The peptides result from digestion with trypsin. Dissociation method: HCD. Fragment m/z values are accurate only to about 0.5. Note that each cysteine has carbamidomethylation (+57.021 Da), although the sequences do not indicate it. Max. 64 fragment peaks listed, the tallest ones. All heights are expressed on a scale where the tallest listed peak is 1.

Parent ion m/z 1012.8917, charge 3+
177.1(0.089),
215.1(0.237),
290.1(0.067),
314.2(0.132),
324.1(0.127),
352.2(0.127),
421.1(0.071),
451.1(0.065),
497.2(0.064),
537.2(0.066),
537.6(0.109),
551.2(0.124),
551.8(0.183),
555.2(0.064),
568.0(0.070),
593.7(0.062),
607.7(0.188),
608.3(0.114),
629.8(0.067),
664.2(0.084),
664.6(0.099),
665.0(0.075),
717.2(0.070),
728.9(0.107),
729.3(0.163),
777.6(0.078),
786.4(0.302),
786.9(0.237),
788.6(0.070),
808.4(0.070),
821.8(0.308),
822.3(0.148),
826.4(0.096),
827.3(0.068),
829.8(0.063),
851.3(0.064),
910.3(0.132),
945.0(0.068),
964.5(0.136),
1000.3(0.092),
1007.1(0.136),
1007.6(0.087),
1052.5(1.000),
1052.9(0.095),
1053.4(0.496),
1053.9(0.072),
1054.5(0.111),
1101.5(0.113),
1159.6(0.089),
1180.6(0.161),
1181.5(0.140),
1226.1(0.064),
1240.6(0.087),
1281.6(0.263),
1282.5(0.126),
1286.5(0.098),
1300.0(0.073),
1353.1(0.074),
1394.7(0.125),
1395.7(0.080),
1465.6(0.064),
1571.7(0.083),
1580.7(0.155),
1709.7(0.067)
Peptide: DVVVGQRPLHLLEDAITKPELRPCPAL [very strong]
Elemental formula: C135H226N38O39S
Calculated mass: 3035.6590 Da
Mass error: -1.9 ppm
Neutral mass: 3035.653 Da
Stretches of unproven order: D1-V2, V4-L9, P19-E20, L21-R22, P23-L27
Peak assignments:
b2	215.1
b3	314.2
b10(2+)	551.8
b11(2+)	607.7
b12(2+)	664.6
b13(2+)	728.9
b14-H2O(2+)	777.6
b14(2+)	786.4
y7-H2O	808.4
b15(2+)	821.8
y7	826.4
b9	964.5
prec-H2O(3+)	1007.1
y9	1052.5
b10	1101.5
y10	1180.6
y10 iso1	1181.5
b22(2+)	1240.6
y11	1281.6
y11 iso1	1282.5
y12	1394.7
y12 iso1	1395.7
b14	1571.7
y14	1580.7
y15	1709.7